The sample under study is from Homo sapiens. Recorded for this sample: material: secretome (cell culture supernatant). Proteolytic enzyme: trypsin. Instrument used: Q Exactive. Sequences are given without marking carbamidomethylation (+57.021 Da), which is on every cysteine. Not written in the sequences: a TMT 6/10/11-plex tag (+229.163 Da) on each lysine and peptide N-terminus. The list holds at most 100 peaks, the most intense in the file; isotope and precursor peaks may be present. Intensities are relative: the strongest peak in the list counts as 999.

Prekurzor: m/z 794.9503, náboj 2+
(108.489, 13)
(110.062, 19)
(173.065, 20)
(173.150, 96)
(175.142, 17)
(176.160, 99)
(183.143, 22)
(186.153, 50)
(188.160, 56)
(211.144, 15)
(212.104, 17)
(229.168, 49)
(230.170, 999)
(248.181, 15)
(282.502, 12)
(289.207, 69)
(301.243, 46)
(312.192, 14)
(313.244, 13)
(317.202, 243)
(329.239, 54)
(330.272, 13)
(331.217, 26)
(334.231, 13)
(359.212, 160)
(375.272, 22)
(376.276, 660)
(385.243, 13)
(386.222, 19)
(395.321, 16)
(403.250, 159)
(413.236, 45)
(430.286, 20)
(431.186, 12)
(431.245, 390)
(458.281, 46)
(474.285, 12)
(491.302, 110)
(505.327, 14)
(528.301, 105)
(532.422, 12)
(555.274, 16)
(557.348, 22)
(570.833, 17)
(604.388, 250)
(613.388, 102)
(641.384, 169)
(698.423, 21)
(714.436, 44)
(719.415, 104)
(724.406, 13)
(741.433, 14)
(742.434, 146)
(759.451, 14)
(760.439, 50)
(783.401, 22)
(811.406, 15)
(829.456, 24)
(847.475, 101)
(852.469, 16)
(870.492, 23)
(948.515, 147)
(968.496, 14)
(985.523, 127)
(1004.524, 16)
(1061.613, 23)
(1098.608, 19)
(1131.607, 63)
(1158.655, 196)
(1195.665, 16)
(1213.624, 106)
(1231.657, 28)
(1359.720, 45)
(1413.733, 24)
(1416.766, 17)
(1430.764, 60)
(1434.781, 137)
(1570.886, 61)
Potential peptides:
- SNPLTQDLDK (0.99)
Molecular formula: C63[13C]8H119N15[15N]2O23 | Monoisotopic mass: 1587.8874 Da | Precursor mass error: -0.8 ppm | Explained intensity: 74% | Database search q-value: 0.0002 | Species: Homo sapiens | Neutral mass: 1587.886 Da
Annotated peaks:
m/z 230.17: tag ion
m/z 376.28: y1+
m/z 431.25: b2+
m/z 604.39: y3+
m/z 317.20: b1+
m/z 1158.66: y8+
m/z 641.38: b4+
m/z 403.25: a2+
m/z 948.52: y6+
m/z 742.43: b5+
m/z 985.52: b7+
m/z 491.30: y2+
m/z 1213.62: b9+
m/z 528.30: b3+
m/z 719.42: y4+
m/z 613.39: a4+
m/z 847.48: y5+
m/z 289.21: a1+
m/z 413.24: b2-H2O+
m/z 714.44: a5+
m/z 829.46: y5-H2O+
m/z 870.49: b6+
m/z 1061.61: y7+
m/z 1098.61: b8+
m/z 212.10: internal NP
m/z 570.83: y8-H2O++
m/z 852.47: b6-H2O+
m/z 555.27: internal PLTQD
m/z 211.14: internal PL
m/z 312.19: internal PLT
m/z 968.50: b7-NH3+
m/z 724.41: b5-H2O+
m/z 474.29: y2-NH3+